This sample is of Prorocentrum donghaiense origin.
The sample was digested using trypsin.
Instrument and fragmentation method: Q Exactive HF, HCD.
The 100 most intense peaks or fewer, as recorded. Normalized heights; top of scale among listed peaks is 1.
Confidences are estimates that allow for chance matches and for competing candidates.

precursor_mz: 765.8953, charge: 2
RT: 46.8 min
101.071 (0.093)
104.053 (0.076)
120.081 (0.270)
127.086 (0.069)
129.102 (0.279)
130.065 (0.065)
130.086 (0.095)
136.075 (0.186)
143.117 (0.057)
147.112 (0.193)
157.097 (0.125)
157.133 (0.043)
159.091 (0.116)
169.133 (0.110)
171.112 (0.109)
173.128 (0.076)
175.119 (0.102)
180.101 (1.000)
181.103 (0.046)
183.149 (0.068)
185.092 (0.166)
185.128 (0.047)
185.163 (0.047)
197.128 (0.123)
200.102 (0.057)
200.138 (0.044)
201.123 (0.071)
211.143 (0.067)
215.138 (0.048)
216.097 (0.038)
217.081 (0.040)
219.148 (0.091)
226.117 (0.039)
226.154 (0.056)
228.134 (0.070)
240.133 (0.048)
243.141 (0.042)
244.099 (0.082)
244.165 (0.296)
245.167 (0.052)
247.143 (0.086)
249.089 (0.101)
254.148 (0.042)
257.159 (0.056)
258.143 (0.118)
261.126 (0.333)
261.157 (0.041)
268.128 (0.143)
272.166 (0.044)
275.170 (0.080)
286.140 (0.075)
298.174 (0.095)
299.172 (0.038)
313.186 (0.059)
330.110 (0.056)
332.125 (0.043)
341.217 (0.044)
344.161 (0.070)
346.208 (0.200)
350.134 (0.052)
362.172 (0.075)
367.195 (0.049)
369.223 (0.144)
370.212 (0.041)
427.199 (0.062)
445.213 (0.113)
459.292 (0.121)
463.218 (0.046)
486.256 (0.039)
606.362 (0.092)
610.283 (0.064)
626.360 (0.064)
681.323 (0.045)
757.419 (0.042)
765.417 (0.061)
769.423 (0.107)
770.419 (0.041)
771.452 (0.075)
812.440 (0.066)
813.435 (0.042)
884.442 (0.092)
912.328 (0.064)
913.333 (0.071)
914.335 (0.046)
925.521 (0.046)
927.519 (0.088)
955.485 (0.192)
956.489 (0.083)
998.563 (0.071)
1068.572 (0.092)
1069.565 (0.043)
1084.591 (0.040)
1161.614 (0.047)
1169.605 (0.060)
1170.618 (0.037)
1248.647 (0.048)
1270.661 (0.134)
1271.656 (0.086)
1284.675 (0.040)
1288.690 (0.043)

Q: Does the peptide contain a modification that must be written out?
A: Yes. Modification entry: oxidation on M2.

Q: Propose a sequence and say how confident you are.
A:
  IM[+15.9949]TTIADYFLAQK: 99%

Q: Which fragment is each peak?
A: 101.071: imm(Q) | 104.053: imm(M) | 120.081: imm(F) | 129.102: y_1-H2O | 130.086: y_1-NH3 | 136.075: imm(Y) | 147.112: y_1 | 197.128: b_2-CH4SO | 257.159: y_2-H2O | 258.143: y_2-NH3 | 261.126: b_2 | 275.170: y_2 | 298.174: b_3-CH4SO | 313.186: LAQ internal | 344.161: b_3-H2O | 346.208: y_3 | 350.134: ADY internal | 362.172: b_3 | 445.213: b_4-H2O | 459.292: y_4 | 463.218: b_4 | 606.362: y_5 | 769.423: y_6 | 884.442: y_7 | 955.485: y_8 | 956.489: y_8 iso1 | 1068.572: y_9 | 1169.605: y_10 | 1170.618: y_10 iso1 | 1270.661: y_11 | 1271.656: y_11 iso1

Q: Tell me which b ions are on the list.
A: b2, b3 and b4.